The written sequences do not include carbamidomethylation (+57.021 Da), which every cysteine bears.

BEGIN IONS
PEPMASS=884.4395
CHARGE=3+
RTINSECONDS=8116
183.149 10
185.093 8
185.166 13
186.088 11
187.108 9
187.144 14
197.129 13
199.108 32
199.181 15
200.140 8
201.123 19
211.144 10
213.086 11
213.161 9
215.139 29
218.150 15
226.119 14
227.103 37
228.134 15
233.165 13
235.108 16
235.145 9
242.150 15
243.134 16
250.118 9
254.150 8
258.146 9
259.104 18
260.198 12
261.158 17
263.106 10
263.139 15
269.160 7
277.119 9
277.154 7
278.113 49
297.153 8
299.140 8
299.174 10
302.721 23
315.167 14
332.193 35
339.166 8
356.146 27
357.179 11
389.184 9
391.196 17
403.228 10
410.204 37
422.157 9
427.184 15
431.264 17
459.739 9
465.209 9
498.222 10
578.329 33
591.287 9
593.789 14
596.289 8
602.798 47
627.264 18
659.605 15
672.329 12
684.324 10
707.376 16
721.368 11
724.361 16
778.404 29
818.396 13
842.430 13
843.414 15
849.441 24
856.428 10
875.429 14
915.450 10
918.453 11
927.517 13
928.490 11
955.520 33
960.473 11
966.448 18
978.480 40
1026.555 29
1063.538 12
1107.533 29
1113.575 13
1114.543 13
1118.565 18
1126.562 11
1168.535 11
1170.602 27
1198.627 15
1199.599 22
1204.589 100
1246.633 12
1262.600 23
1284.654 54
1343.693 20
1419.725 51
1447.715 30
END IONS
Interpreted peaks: 1204.589 = y_11, 1284.654 = b_13, 1419.725 = a_14, 602.798 = y_11++, 978.480 = y_9, 332.193 = y_3, 955.520 = b_9, 578.329 = y_5, 1447.715 = b_14, 1026.555 = b_10, 1107.533 = y_10, 778.404 = y_7, 1170.602 = b_12, 356.146 = PEE internal, 849.441 = y_8, 201.123 = y_2-NH3, 259.104 = SGN internal, 627.264 = PEEAAE internal, 431.264 = y_4, 707.376 = y_6, 724.361 = b_14++, 218.150 = y_2, 242.150 = b_3, 427.184 = PEEA internal, 593.789 = y_11-H2O++, 315.167 = y_3-NH3, 842.430 = b_8, 1113.575 = b_11, 357.179 = b_4, 960.473 = y_9-H2O, 684.324 = y_12++, 498.222 = PEEAA internal, 200.140 = y_2-H2O, 339.166 = b_4-H2O
Sequences that fit:
1) AVADLRESIASGNYPEEAAEFVNAK | 99%
Modifications: none; Molecular formula: C115H179N31O41; Calculated monoisotopic mass: 2650.2875 Da; Matched intensity: 48%; Bond coverage: 18 of 24; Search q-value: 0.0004; Species: Caenorhabditis elegans

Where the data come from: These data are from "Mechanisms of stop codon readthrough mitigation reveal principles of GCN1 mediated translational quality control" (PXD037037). Organisms in this study: Caenorhabditis elegans and Homo sapiens. Proteolytic enzyme: trypsin. Peptides were fragmented with HCD and the spectra were recorded on Q Exactive HF.